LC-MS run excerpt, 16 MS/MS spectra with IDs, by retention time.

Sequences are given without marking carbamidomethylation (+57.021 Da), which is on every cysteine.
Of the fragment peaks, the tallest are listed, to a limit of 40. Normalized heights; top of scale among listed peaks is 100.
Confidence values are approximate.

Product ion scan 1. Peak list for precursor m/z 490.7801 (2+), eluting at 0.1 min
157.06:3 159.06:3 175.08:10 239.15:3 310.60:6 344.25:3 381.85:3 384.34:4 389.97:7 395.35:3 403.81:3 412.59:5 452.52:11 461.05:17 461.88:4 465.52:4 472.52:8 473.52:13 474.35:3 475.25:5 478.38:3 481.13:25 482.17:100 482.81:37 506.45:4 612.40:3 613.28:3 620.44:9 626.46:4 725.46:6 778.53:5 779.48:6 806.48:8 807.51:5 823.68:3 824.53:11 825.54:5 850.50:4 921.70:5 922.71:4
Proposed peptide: RVLHNWR (0.99)
Formula: C44H69N17O9; Calculated monoisotopic mass: 979.5464 Da; Source protein: Ribosomal protein L11, putative (30M24.135, Q586R9)
Peak identities: p-H2O++ = 482.17, y6 = 824.53, y1 = 175.08, b5 = 620.44, b6 = 806.48, y5 = 725.46, a6 = 778.53, y3 = 475.25, y6 isotope = 825.54, b4 = 506.45, y4 = 612.40, b2-NH3 = 239.15, a4 = 478.38, y2-NH3 = 344.25, immonium W = 159.06

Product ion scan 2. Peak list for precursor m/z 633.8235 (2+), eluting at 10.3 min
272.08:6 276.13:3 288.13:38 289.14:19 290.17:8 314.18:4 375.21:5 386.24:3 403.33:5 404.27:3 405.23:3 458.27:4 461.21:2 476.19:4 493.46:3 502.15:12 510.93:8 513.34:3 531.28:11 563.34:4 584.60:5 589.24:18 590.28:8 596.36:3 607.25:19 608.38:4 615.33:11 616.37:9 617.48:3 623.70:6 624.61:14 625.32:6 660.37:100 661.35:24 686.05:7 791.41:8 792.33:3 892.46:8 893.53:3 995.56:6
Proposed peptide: VFQTMPPGHPR (0.99)
Formula: C57H87N17O14S; Calculated monoisotopic mass: 1265.6339 Da; Source protein: Small ribosomal subunit protein mS29 (Tb06.3A7.780, Q585C2)
Peak identities: y6 = 660.37, y6 isotope = 661.35, b5 = 607.25, b5-H2O = 589.24, p-H2O++ = 624.61, y8 = 892.46, y7 = 791.41, y9++ = 510.93, b9 = 995.56, y2 = 272.08, b3 = 375.21, b4-H2O = 458.27, b4 = 476.19, b5 isotope = 608.38, y5 = 563.34, y8 isotope = 893.53, y7 isotope = 792.33

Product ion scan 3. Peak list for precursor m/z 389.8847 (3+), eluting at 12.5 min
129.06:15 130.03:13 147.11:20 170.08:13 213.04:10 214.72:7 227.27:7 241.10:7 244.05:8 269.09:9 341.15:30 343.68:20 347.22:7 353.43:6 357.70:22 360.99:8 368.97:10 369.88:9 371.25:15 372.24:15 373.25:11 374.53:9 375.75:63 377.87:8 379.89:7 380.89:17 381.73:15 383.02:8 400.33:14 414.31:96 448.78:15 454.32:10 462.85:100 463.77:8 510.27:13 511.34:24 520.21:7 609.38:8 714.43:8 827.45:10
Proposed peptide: HRAWYLPPK (0.99)
Formula: C57H82N16O11; Calculated monoisotopic mass: 1166.6349 Da; Source protein: Uncharacterized protein (Tb11.01.7140, Q381N5)
Peak identities: b7++ = 462.85, b6++ = 414.31, y3 = 341.15, b8++ = 511.34, b5++ = 357.70, y1 = 147.11, y1-H2O = 129.06, b6 = 827.45, y4 = 454.32, b5 = 714.43, y2 = 244.05, y2-NH3 = 227.27, b3-H2O = 347.22

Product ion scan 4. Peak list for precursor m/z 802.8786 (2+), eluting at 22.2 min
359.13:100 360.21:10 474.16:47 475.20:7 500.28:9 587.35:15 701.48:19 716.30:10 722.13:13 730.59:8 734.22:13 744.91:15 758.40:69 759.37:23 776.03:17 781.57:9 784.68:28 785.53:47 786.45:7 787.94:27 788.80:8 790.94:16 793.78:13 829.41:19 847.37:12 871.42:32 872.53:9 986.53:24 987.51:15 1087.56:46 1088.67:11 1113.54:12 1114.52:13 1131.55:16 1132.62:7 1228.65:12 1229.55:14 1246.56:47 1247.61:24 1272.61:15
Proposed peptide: SGTSGQTDLGNLDPSR (0.99)
Formula: C63H105N21O28; Calculated monoisotopic mass: 1603.7438 Da; Source protein: GTP-binding protein, putative (Tb09.211.0810, Q38E75)
Peak identities: y3 = 359.13, y7 = 758.40, y4 = 474.16, b13 = 1246.56, y10 = 1087.56, y8 = 871.42, b13 isotope = 1247.61, y9 = 986.53, y7 isotope = 759.37, y6 = 701.48, b9-H2O = 829.41, b12 = 1131.55, y12 = 1272.61, y9 isotope = 987.51, y5 = 587.35, b13-NH3 = 1229.55, p-H2O++ = 793.78, b12-NH3 = 1114.52, b8 = 734.22, b9 = 847.37, b12-H2O = 1113.54, b13-H2O = 1228.65, y10 isotope = 1088.67, b8-H2O = 716.30, y3 isotope = 360.21, b6-H2O = 500.28, y8 isotope = 872.53, y4 isotope = 475.20, b12 isotope = 1132.62

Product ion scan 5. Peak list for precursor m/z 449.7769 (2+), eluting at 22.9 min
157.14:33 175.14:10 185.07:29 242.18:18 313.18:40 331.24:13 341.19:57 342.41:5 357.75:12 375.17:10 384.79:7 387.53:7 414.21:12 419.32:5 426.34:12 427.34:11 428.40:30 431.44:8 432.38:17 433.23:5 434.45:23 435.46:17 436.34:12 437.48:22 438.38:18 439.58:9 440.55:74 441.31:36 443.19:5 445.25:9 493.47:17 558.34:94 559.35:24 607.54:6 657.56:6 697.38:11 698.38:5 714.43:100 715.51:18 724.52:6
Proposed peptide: ALGVLNGVR (0.99)
Formula: C39H71N13O11; Calculated monoisotopic mass: 897.5396 Da; Source protein: Uncharacterized protein (Tb10.26.1000, Q389N4)
Peak identities: y7 = 714.43, y5 = 558.34, p-H2O++ = 440.55, b4 = 341.19, y3-H2O = 313.18, a2 or y1-H2O = 157.14, b2 = 185.07, y5 isotope = 559.35, b3 = 242.18, y7 isotope = 715.51, y3 = 331.24, y7++ = 357.75, y8++ = 414.21, a5 = 426.34, y7-NH3 = 697.38, y1 = 175.14, y4 = 445.25, b8 = 724.52, y6 = 657.56, y7-NH3 isotope = 698.38

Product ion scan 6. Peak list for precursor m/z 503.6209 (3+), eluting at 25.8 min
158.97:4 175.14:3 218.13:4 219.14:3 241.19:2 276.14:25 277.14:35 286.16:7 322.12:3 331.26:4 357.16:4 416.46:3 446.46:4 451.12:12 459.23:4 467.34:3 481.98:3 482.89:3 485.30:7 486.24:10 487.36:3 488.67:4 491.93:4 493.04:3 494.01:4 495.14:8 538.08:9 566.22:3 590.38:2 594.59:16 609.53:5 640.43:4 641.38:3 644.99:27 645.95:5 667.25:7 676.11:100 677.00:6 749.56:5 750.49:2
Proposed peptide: SAYLAHYLTLTKK (0.90)
Formula: C71H113N17O19; Calculated monoisotopic mass: 1507.8399 Da; Source protein: Uncharacterized protein (Tb10.389.1520, Q389C1)
Peak identities: y11++ = 676.11, y10++ = 594.59, y11+++ or b8-H2O++ = 451.12, y9++ = 538.08, b2 = 158.97, y5 = 590.38

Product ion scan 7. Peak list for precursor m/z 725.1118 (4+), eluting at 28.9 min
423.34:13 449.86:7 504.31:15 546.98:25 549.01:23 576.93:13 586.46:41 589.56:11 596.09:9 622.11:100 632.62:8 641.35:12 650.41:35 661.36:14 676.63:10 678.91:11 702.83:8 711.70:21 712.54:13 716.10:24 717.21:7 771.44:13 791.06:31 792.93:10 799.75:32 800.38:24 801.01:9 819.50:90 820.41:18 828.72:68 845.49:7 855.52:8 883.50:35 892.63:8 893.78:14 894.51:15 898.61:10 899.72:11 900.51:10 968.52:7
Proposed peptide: SIFRPPTVSEGAGGTPSAPAGDANTPMRR (0.90)
Formula: C122H197N39O41S; Calculated monoisotopic mass: 2896.4250 Da; Source protein: Uncharacterized protein (Tb09.211.3000, Q38DK6)
Peak identities: b12++ = 622.11, y17++ = 828.72, b11++ = 586.46, b13++ = 650.41, y16++ = 799.75, b4 = 504.31, y15++ or a7 = 771.44, y7++ = 423.34, b14++ = 678.91, b8 = 898.61, y19++ = 892.63, y7 = 845.49, b8++ = 449.86, b9-NH3 = 968.52

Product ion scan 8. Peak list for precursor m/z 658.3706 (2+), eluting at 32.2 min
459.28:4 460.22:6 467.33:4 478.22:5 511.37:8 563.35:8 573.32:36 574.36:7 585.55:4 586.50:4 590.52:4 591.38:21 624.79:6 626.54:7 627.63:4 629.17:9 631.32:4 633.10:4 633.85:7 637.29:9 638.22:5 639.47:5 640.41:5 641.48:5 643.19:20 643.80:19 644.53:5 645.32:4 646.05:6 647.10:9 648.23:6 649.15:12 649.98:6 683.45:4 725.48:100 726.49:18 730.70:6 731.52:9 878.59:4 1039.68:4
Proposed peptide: YINSIPSPAVVR (0.90)
Formula: C60H98N16O17; Calculated monoisotopic mass: 1314.7296 Da; Source protein: Rhodanese domain-containing protein (Tb04.5E12.1110, Q57ZZ1)
Peak identities: y7 = 725.48, b5-H2O = 573.32, b5 = 591.38, y7 isotope = 726.49, p-H2O++ = 649.15, a5 = 563.35, y10-H2O++ = 511.37, b4-H2O = 460.22, b4 = 478.22, y10 = 1039.68

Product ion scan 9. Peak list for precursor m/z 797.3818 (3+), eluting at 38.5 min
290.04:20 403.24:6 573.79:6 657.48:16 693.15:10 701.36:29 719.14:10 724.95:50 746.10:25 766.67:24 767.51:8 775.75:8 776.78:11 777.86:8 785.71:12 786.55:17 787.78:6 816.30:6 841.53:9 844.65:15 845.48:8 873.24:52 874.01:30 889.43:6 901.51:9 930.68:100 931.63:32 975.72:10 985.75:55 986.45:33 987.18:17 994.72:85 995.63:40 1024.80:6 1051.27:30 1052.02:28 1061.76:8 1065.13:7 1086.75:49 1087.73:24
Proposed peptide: AFALQDGGVFFTHPSHEQVM[+15.9949]R (0.99)
Formula: C107H156N30O31S; Calculated monoisotopic mass: 2389.1273 Da; Source protein: Uncharacterized protein (Tb11.01.1840, Q383S1)
Peak identities: y16++ = 930.68, y17++ = 994.72, b18++ = 985.75, y15++ = 873.24, y19+++ = 724.95, y19++ = 1086.75, y18++ = 1051.27, y18+++ = 701.36, y12++ = 766.67, b3 = 290.04, b18+++ or y17-H2O+++ = 657.48, y14++ = 844.65, y11++ = 693.15, b9-H2O = 841.53, y13++ = 816.30

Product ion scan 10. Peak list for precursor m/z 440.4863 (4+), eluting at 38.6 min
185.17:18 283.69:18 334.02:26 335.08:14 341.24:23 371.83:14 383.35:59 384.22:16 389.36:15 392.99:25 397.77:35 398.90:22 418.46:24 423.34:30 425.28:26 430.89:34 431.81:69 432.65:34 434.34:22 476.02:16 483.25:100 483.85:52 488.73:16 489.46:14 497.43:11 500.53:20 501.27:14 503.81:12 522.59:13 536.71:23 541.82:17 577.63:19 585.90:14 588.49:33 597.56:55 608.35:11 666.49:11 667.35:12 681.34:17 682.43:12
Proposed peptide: NHNAEDLSLVLQHIR (0.99)
Formula: C75H123N25O24; Calculated monoisotopic mass: 1757.9173 Da; Source protein: Uncharacterized protein (Tb06.4M18.830, Q584R8)
Peak identities: y8++ = 483.25, y6++ = 383.35, y10++ = 597.56, b7++ = 397.77, y3 = 425.28, b6++ = 341.24, b5++ = 283.69, b6 = 681.34, y5 = 666.49

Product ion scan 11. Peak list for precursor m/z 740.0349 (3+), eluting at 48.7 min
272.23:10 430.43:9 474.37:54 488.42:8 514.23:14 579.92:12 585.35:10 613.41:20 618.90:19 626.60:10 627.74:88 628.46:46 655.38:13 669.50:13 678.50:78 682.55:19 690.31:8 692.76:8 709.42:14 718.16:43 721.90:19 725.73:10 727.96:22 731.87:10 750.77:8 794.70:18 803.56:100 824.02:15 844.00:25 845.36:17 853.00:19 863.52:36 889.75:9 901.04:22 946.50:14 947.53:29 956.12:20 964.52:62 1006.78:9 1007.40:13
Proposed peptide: EGDVIVSYTPPLPTEDAGTTR (0.90)
Formula: C96H152N24O36; Calculated monoisotopic mass: 2217.0801 Da; Source protein: Uncharacterized protein (Tb11.01.6620, Q381T7)
Peak identities: y15++ = 803.56, y12++ or b12-H2O++ = 627.74, y13++ = 678.50, b9 = 964.52, y9++ = 474.37, b8 = 863.52, y9 = 947.53, y16-H2O++ = 844.00, b6 = 613.41, y12-H2O++ = 618.90, y16++ = 853.00, b5 = 514.23, b9-H2O = 946.50, y13-H2O++ = 669.50, a6 = 585.35, y14-H2O++ = 750.77

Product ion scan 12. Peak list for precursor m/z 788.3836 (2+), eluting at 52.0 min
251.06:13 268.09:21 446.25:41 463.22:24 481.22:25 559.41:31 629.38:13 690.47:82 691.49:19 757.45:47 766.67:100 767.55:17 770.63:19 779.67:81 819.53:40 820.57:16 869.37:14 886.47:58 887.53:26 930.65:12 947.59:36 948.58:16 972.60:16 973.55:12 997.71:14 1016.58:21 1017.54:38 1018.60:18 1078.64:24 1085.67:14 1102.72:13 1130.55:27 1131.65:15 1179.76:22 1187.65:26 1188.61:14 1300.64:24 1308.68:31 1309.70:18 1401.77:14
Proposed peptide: [-17.0265]-QRETMQEMLGLTR (0.99)
Formula: C64H110N20O22S2; Calculated monoisotopic mass: 1574.7545 Da; Source protein: Mitochondrial RNA binding complex 1 subunit (Tb03.30P12.500, Q57ZC9)
Peak identities: y6 = 690.47, p-H2O++ = 779.67, b7 = 886.47, b6 = 757.45, y4 = 446.25, y7 = 819.53, b8 = 1017.54, y8 = 947.59, y11 = 1308.68, y5 = 559.41, b9 = 1130.55, b10 = 1187.65, b7 isotope = 887.53, b4-NH3 = 481.22, b11 = 1300.64, y9 = 1078.64, y10 = 1179.76, b2 = 268.09, y6 isotope = 691.49, b8 isotope = 1018.60, y11 isotope = 1309.70, y8 isotope = 948.58, y7 isotope = 820.57, b9 isotope = 1131.65, b12 = 1401.77, b7-NH3 = 869.37, b10 isotope = 1188.61, b2-NH3 = 251.06, b5 = 629.38, y8-NH3 = 930.65

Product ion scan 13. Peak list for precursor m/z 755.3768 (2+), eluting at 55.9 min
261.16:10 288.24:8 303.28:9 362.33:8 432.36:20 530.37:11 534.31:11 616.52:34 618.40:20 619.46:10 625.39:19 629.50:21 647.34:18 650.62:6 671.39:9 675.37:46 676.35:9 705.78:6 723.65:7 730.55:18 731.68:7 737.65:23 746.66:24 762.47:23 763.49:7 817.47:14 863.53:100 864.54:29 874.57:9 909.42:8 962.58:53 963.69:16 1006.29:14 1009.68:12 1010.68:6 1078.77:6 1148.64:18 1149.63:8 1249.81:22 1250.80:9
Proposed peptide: IFTWVTSGWEQR (0.99)
Formula: C71H100N18O19; Calculated monoisotopic mass: 1508.7412 Da; Source protein: Ubiquitin-like domain-containing protein (Tb03.48O8.680, Q582T9)
Peak identities: y7 = 863.53, y8 = 962.58, y5 = 675.37, y10-H2O++ = 616.52, y7 isotope = 864.54, p-H2O++ = 746.66, y6 = 762.47, y10 = 1249.81, b5-H2O = 629.50, y3 = 432.36, y4 = 618.40, y10++ = 625.39, y9 = 1148.64, b5 = 647.34, b6-H2O = 730.55, y8 isotope = 963.69, b7-H2O = 817.47, b4-H2O = 530.37, b2 = 261.16, y2 = 303.28, b8-H2O = 874.57, y10 isotope = 1250.80, y5 isotope = 676.35, b3 = 362.33, y9 isotope = 1149.63, y6 isotope = 763.49, b6-H2O isotope = 731.68, b9 = 1078.77

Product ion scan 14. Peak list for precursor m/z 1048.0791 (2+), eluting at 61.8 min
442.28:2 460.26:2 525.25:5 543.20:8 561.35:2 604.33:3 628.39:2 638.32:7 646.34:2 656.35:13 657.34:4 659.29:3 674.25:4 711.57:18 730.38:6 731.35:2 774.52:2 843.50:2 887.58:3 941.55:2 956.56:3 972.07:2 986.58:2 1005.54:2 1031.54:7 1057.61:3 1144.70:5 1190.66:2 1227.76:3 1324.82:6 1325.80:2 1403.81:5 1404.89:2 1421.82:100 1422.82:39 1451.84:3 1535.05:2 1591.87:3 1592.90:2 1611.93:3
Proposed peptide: TITGMGLPPGLTLIAGGGFHGK (0.90)
Formula: C95H155N25O26S; Calculated monoisotopic mass: 2094.1296 Da; Source protein: Mitochondrial RNA binding complex 1 subunit (Tb03.30P12.70, Q57ZF2)
Peak identities: y15 = 1421.82, y15 isotope = 1422.82, y15++ = 711.57, b7-H2O = 656.35, b6-H2O = 543.20, y14 = 1324.82, y8 = 730.38, y15-H2O = 1403.81, b7 = 674.25, y13 = 1227.76, y17 = 1591.87, y7 = 659.29, y11 = 1057.61, y10 = 956.56, b6 = 561.35, a7 = 646.34, y8 isotope = 731.35, y14 isotope = 1325.80, y16 = 1535.05, y9 = 843.50, y17 isotope = 1592.90

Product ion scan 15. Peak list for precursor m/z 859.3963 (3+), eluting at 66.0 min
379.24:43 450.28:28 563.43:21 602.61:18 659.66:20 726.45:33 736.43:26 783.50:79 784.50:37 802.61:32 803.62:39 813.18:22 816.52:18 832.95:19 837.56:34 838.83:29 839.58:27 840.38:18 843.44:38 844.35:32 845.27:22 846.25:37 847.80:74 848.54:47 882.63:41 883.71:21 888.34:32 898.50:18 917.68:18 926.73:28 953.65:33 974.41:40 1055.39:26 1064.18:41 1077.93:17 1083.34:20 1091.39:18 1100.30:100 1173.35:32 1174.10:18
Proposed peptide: EMCTKPDMDTETAIAVGYLAFGR (0.90)
Formula: C110H174N28O37S3; Calculated monoisotopic mass: 2575.1757 Da; Source protein: Mitochondrial processing peptidase alpha subunit, putative (Tb11.02.1480, Q386B6)
Peak identities: y7 = 783.50, b15++ = 847.80, y3 = 379.24, b19++ = 1064.18, y8 = 882.63, y7 isotope = 784.50, y9 = 953.65, y6 = 726.45, b21++ = 1173.35, b15-H2O++ = 838.83, y4 = 450.28, y8 isotope = 883.71, y5 = 563.43, b9-NH3 = 1091.39, y22+++ = 816.52

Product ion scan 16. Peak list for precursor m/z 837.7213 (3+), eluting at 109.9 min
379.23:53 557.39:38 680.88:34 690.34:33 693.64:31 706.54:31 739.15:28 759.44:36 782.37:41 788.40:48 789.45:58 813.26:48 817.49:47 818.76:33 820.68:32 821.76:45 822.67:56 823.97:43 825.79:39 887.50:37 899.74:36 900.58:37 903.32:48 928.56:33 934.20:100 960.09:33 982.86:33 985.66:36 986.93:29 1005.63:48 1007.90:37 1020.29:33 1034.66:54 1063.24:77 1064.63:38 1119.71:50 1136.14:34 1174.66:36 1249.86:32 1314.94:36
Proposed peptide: DEVEYALQLSADEFLDMYGFR (0.90)
Formula: C113H163N25O38S; Calculated monoisotopic mass: 2510.1312 Da; Source protein: Rhodanese domain-containing protein (Tb06.30P15.560, Q586G5)
Peak identities: y3 = 379.23, y6 = 788.40, y15++ = 903.32, y13++ = 782.37, b17++ = 985.66, y17++ = 1020.29

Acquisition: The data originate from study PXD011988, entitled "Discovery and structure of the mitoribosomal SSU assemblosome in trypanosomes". The specimen is from Trypanosoma brucei brucei TREU927. Recorded for this sample: strain: TREU927; material: affinity-purified mitoribosomal small subunit assembly intermediate. The proteins were cleaved with trypsin. The instrument used was LTQ Orbitrap Elite. Expect fragment mass errors of up to 0.5 m/z.